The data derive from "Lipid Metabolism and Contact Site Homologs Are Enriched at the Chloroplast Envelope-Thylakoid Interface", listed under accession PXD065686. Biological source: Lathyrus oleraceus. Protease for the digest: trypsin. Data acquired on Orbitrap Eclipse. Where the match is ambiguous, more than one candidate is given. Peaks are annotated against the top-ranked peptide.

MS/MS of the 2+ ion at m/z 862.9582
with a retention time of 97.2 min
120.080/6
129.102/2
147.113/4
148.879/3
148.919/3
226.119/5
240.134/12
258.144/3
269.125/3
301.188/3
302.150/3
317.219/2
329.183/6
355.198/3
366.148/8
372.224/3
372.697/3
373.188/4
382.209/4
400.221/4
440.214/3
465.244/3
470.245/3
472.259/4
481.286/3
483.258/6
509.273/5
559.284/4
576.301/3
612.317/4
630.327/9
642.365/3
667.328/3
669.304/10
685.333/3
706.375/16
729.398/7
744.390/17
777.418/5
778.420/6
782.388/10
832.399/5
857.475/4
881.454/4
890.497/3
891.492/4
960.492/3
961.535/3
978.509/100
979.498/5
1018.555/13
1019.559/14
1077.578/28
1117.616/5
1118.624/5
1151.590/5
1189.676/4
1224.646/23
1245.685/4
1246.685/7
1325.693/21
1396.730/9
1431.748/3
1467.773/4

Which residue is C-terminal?
K, that is, lysine.

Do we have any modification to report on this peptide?
Yes, carbamidomethylation on C12.

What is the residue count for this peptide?
It contains 17 residues.

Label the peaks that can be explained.
immonium F = 120.080, y1-H2O = 129.102, y1 = 147.113, b3-H2O = 240.134, b3 = 258.144, a4 = 301.188, b4 = 329.183, a5 = 372.224, internal VLC(+57.02) = 373.188, b5-H2O = 382.209, b5 = 400.221, internal PVLC(+57.02) = 470.245, b6-H2O = 483.258, y5 = 509.273, b7-H2O = 630.327, y6 = 669.304, b8-H2O = 729.398, y7 = 782.388, y8 = 881.454, y9-H2O = 960.492, y9 = 978.509, y10 = 1077.578, y11 = 1224.646, y12 = 1325.693, y13 = 1396.730, y14 = 1467.773

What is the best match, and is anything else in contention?
GSIAATFVPVLC(+57.02)GSAFK (confidence 99%)

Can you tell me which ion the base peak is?
The annotation at m/z 978.509 is y9, which stands for the last 9 residues (PVLCGSAFK), charge 1+.

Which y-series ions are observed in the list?
y1, y5, y6, y7, y8, y9, y10, y11, y12, y13 and y14.

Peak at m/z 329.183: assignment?
m/z 329.183 represents b4, namely the first 4 residues (GSIA), charge 1+.